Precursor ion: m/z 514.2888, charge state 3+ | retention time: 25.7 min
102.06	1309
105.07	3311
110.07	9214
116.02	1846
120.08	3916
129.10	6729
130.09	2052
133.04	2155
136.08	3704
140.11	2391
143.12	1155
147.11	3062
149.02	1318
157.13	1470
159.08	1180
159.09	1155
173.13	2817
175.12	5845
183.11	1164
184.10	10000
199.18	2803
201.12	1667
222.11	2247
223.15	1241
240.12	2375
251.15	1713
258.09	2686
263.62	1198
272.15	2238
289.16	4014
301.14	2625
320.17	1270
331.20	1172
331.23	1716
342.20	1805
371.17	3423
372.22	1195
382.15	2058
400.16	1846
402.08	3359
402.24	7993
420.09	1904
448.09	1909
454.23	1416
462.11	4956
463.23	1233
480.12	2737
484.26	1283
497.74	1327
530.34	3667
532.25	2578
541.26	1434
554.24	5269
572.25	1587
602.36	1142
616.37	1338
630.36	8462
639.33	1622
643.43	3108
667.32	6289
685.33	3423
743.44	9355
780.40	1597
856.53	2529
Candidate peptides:
* EGKPC[Carbamidomethyl]IIIK[Succinyl]LNR [0.99]
Chemical formula: C67H117N19O20S
Calculated mass: 1539.8443 Da
Error: +0.2 ppm
Matched intensity: 36%
Bonds covered: 7 of 11
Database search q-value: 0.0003
Protein's organism: Mus musculus
Residues whose order the peaks leave open: E1-C5
Peak identities:
743.44	y5
630.36	y4
402.24	y3
667.32	b6-18
175.12	y1
554.24	b5-18
289.16	y2
371.17	internal-PC[Carbamidomethyl]I
685.33	b6
856.53	y6
133.04	imm(C(cam))
780.40	b7-18
572.25	b5
102.06	a1
484.26	internal-PC[Carbamidomethyl]II
372.22	y5^2+
159.08	a2

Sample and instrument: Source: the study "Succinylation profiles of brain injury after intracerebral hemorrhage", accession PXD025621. Taxon: Mus musculus. Sample details: strain: C57BL/6; material: brain tissue; treatment: sham (saline injection); time: 3 days after surgery; extract: succinyllysine-enriched peptides. enzyme=trypsin. The peptide ions were fragmented by HCD; the mass spectrometer was Q Exactive HF.